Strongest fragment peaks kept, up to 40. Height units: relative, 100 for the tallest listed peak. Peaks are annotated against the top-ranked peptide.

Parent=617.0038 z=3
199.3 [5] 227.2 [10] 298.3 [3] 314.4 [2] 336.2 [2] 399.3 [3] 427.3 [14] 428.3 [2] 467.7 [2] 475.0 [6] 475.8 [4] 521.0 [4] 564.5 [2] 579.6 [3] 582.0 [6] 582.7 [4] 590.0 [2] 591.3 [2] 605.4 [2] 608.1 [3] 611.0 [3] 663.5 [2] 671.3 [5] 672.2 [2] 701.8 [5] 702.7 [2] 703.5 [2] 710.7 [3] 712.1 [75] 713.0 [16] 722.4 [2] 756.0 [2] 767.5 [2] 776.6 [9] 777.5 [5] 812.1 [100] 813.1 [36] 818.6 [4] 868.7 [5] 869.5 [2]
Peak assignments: {"671.3": "y5+", "521.0": "y9++", "564.5": "y10++", "663.5": "y12++", "712.1": "y13++", "776.6": "y14++", "812.1": "y15++", "868.7": "y16++", "227.2": "b2+", "298.3": "b3+", "427.3": "b4+", "722.4": "b7+", "590.0": "b12++", "199.3": "a2+", "428.3": "b4+ isotope", "672.2": "y5+ isotope"}
Top candidate: ILAEPVVSGVNVPHFDR
Assignment confidence: 0.99
Molecular formula: C84H133N23O24
Theoretical neutral mass: 1847.9894 Da
Matched intensity: 67%
Cleavages seen: 8 of 16
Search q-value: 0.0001

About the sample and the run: The sample was sourced from Eubacterium limosum. Recorded for this sample: strain: ATCC 8486; genome: CP019962.1; material: cells; treatment: gamma-butyrobetaine as growth substrate; dose: 50 mM; medium: defined anaerobic low salt medium. The enzyme used for digestion was trypsin. Instrument | Orbitrap Fusion. Fragment m/z values are accurate only to about 0.5.